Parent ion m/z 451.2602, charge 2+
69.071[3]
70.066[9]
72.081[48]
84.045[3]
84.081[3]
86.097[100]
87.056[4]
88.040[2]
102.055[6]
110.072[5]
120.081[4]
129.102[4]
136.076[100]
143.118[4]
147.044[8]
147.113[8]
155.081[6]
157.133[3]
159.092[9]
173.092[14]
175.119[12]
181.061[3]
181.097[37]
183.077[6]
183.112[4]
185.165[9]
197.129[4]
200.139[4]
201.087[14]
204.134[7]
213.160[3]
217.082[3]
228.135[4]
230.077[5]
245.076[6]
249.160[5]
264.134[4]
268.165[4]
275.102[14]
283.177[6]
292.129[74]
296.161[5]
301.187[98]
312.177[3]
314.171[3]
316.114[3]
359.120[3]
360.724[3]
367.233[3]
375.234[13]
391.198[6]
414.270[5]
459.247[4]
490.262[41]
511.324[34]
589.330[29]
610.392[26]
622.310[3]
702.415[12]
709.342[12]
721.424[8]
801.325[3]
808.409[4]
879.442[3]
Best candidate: YQVPLPGK [confident]
Modifications: none; Error: -1.2 ppm; Intensity explained: 65%; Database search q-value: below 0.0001; Source protein: 2-methylcitrate dehydratase (Pden_1348, A1B1Q8); Measured neutral mass: 900.506 Da; Order not fixed by the main ion series: Y1-Q2
Fragment assignments:
147.11 y1
204.13 y2
301.19 y3
414.27 y4
511.32 y5
610.39 y6
292.13 b2
391.20 b3
129.10 y1-H2O
283.18 y3-H2O
721.42 y7-NH3
275.10 b2-NH3
264.13 a2
155.08 PG internal
197.13 VP internal
200.14 QV-CO internal
228.14 QV internal
268.17 LPG internal
70.07 imm. P
72.08 imm. V
84.05 imm. Q-NH3
84.08 imm. K-NH3
86.10 imm. L/I
136.08 imm. Y
Probably co-isolated: EALVDSLR, charge 2, m/z 451.75; its peaks: y1 175.12, b2 201.09, b3 314.17, y3 375.23, y4 490.26, y5 589.33, y6 702.42

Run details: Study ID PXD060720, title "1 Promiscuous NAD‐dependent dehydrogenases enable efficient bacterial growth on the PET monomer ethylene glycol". The biological source of the sample is Paracoccus denitrificans SD1. Experimental condition: material: cells. Peptides were generated by digestion with trypsin. The fragmentation method was HCD, and the measurements were made on Orbitrap Exploris 480.